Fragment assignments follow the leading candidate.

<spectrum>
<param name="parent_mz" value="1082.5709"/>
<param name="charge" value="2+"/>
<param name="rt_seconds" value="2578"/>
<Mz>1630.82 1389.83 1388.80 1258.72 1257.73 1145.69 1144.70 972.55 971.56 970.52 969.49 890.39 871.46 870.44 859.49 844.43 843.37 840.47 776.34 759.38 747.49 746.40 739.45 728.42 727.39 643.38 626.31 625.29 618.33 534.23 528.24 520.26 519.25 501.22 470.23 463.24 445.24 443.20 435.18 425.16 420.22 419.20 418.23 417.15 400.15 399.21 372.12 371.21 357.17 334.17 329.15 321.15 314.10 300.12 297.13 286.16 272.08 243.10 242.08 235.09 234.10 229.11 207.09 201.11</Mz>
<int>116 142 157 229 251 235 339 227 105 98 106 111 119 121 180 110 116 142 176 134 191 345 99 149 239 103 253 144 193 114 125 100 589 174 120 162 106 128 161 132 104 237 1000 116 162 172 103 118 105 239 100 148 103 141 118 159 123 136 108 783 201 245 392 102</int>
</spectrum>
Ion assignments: 234.10 is y2; 321.15 is y3; 418.23 is y4; 519.25 is y5; 618.33 is y6; 746.40 is y7; 859.49 is y8; 972.55 is y9; 1144.70 is y11; 1257.73 is y12; 1388.80 is y13; 1630.82 is y15; 235.09 is b2; 334.17 is b3; 463.24 is b4; 534.23 is b5; 776.34 is b7; 501.22 is y5-H2O; 445.24 is b4-H2O; 890.39 is b8-NH3; 207.09 is a2; 435.18 is a4; 759.38 is b7-NH3 or y14++; 419.20 is y4 isotope; 520.26 is y5 isotope; 747.49 is y7 isotope; 1145.69 is y11 isotope; 1258.72 is y12 isotope; 1389.83 is y13 isotope
First choice: AYVEANQMLGDLIKVTPSSK (high, 99%)
Molecular formula: C95H158N24O31S
Monoisotopic mass: 2163.1246 Da
Backbone bonds with an ion: 15 of 19
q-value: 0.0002
Source protein: Pyruvate carboxylase, mitochondrial (PC, P11498)
Position in protein: 893-912
Organism: Homo sapiens
Stretches of unproven order: A1-Y2, N6-Q7, G10-D11, S19-K20

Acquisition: This one is from Homo sapiens. Conditions of this sample: strain: HEK293A; material: cells; genotype: co-transfected NTD-RRP1B and CTD-PP1g split TurboID; treatment: biotin labeling; time: 4 h biotin labeling; extract: streptavidin affinity purification, on-bead digestion. Digestion of the proteins employed trypsin. Instrument used: LTQ Orbitrap. Fragmentation used: HCD. Fragment masses are of low resolution, good to about 0.5 m/z.